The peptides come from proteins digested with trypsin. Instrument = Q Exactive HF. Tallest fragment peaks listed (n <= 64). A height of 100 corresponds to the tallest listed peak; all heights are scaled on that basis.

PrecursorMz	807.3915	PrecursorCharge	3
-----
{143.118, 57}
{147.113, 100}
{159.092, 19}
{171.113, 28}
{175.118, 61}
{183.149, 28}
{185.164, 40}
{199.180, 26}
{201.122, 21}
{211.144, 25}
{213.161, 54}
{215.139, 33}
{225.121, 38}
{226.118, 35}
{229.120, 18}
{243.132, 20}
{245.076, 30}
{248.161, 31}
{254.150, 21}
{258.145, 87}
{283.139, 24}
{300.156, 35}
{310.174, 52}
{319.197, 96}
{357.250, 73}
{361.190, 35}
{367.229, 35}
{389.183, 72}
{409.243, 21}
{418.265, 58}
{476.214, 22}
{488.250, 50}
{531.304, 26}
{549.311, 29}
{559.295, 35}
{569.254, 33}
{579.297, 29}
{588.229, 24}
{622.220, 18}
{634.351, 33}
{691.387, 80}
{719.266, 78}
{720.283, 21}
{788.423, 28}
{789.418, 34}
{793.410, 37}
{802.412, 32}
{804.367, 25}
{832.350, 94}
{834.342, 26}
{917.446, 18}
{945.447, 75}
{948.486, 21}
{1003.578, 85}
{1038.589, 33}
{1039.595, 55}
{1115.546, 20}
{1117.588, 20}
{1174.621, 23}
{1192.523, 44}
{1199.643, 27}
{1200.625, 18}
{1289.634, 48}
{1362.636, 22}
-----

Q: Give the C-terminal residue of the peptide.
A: Lysine, i.e. K.

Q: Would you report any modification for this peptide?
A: Yes, this peptide carries carbamidomethylation on C4 and carbamidomethylation on C5.

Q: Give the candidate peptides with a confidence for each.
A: PLGC[Carbamidomethyl]C[Carbamidomethyl]MILIGIDEEQGPQVYK
Estimated confidence: near certain, 99%

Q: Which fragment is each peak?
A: {"y1+": 147.11, "a2+": 183.15, "b2+": 211.14, "int. QGP": 283.14, "y2+": 310.17, "y3+": 409.24, "int. PQVY": 488.25, "b5+": 588.23, "y5+": 634.35, "y6+": 691.39, "b6+": 719.27, "y7-NH3+": 802.41, "b7+": 832.35, "a8+": 917.45, "b8+": 945.45, "y8+": 948.49, "b10+": 1115.55, "y12+": 1362.64}